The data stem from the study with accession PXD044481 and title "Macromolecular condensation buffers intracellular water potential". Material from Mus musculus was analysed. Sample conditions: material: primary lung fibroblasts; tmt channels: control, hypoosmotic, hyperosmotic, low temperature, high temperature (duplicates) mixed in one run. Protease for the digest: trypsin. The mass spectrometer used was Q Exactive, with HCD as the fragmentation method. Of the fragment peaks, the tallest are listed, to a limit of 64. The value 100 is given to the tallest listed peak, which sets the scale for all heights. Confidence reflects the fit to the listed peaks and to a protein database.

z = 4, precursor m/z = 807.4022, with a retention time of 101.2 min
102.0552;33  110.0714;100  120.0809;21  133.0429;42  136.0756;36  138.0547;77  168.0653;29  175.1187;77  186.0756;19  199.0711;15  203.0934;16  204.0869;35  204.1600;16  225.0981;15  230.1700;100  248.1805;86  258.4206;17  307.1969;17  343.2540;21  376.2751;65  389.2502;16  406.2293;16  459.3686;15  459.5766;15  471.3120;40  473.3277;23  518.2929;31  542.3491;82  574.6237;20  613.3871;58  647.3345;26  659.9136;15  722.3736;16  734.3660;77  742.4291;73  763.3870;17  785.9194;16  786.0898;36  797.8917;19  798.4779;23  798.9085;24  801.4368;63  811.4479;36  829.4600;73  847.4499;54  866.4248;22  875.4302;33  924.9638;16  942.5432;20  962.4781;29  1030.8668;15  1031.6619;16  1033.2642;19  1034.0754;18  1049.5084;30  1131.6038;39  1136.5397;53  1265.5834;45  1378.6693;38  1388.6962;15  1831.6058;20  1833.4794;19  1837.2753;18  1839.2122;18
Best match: (tmt)-LQAAESLC(cam)SAQHSHVIESSDLSEETIR - high
Chemical formula: C131[13C]4H221N38[15N]O50S; Theoretical neutral mass: 3225.5775 Da; Error: +0.7 ppm; Matched intensity: 59%; Bond coverage: 21 of 26; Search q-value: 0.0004; Observed mass: 3225.580 Da
Assigned peaks: imm E = 102.06; imm H = 110.07; imm C(cam) = 133.04; y1 = 175.12; internal HS = 225.10; tag ion = 230.17; b1 = 343.25; y3 = 389.25; b2 = 471.31; y4 = 518.29; b3 = 542.35; b4 = 613.39; y5 = 647.33; y6 = 734.37; b5 = 742.43; b12^2+ = 763.39; b13-H2O^2+ = 797.89; b6-H2O = 811.45; b6 = 829.46; y7 = 847.45; b14-H2O^2+ = 866.42; b14^2+ = 875.43; b15^2+ = 924.96; b7 = 942.54; y8 = 962.48; y9 = 1049.51; y10 = 1136.54; y11 = 1265.58; y12 = 1378.67; b11 = 1388.70